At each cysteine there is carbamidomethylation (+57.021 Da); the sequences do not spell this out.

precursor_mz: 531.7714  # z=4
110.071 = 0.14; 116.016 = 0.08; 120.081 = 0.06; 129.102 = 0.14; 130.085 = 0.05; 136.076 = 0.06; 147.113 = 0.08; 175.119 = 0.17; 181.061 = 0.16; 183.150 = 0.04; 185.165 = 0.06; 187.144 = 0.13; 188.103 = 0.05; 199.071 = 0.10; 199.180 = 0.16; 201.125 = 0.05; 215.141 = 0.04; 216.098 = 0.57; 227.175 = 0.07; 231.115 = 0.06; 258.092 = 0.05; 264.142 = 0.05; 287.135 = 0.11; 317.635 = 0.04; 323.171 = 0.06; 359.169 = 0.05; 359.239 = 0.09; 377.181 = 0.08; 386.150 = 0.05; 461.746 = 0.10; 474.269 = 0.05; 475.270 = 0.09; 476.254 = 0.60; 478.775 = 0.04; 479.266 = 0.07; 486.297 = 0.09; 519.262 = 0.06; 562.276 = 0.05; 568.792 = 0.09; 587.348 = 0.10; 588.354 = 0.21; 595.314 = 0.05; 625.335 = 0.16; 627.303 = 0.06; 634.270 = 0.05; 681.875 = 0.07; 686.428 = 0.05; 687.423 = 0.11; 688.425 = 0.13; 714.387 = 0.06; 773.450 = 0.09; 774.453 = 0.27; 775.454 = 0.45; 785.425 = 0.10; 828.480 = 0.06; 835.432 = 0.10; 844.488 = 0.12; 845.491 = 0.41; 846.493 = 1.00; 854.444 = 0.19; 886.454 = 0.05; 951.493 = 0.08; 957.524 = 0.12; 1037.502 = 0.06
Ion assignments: {"y1": 147.113, "y4": 486.297, "y6": 714.387, "y7": 785.425, "y8^2+": 461.746, "y9": 1037.502, "y9^2+": 519.262, "y10^2+": 568.792, "y11^2+": 625.335, "y12^2+": 681.875, "b3": 377.181, "b5": 634.270, "y1-H2O": 129.102, "y1-NH3": 130.085, "b3-H2O": 359.169, "immonium H": 110.071, "immonium F": 120.081}
Leading candidate: QFTPCQLLVDHANNPNKK
Conf.: 0.99
Modified residues: only the fixed ones; Chemical formula: C92H146N28O28S; Theoretical neutral mass: 2123.0582 Da; Error: -0.8 ppm; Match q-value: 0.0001

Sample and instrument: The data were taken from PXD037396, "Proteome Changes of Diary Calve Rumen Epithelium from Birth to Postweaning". Sample origin: Bos taurus. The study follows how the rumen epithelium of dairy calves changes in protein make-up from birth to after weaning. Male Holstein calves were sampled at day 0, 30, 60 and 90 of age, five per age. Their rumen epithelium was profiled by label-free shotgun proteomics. Sample conditions: strain: Holstein; material: rumen epithelium. The peptides result from digestion with trypsin. Recorded with HCD fragmentation (instrument: Q Exactive HF).